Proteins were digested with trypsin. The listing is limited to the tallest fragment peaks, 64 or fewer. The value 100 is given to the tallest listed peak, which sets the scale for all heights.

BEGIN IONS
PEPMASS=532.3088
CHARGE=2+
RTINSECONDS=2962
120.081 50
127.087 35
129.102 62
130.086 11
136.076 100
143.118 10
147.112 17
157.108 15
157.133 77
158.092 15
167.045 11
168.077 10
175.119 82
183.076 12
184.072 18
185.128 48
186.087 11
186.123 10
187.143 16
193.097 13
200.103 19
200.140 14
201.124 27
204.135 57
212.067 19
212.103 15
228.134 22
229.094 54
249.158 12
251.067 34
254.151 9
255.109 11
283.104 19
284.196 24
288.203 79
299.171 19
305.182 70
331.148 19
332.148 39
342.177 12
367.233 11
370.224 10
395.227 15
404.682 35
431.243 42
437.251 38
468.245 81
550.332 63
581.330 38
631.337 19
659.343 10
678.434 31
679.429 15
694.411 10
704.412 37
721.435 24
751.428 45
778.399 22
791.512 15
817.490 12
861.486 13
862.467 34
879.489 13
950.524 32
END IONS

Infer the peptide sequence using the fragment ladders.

The precursor, m/z 532.3088 with charge state 2+, has neutral mass 1062.603 Da.

Stepping through the y ions from the C-terminus, beginning from water plus a proton (19.018):
y1 147.112: +128.094 = K
y2 204.135: +57.023 = G
y3 305.182: +101.047 = T
y4 468.245: +163.063 = Y
y5 581.330: +113.085 = L/I
y6 694.411: +113.081 = L/I
y7 751.428: +57.017 = G
y8 879.489: +128.061 = Q
y9 950.524: +71.035 = A
Intact peptide (MH+) less the final y ion: 113.09 = L/I

Peptide match IAQGLLYTGK; calc. mass 1062.607 Da. The masses do not tell L from I, so that choice is not read from the ladders.

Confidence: 0.99
Annotation: 136.076 [immonium Y] | 468.245 [y4] | 157.133 [a2] | 305.182 [y3] | 129.102 [y1-H2O] | 204.135 [y2] | 185.128 [b2] | 751.428 [y7] | 431.243 [y8-H2O++] | 581.330 [y5] | 862.467 [y8-NH3] | 950.524 [y9] | 284.196 [int. GLL] | 299.171 [int. QGL] | 147.112 [y1] | 861.486 [y8-H2O] | 879.489 [y8] | 130.086 [y1-NH3] | 186.123 [y2-H2O] | 694.411 [y6]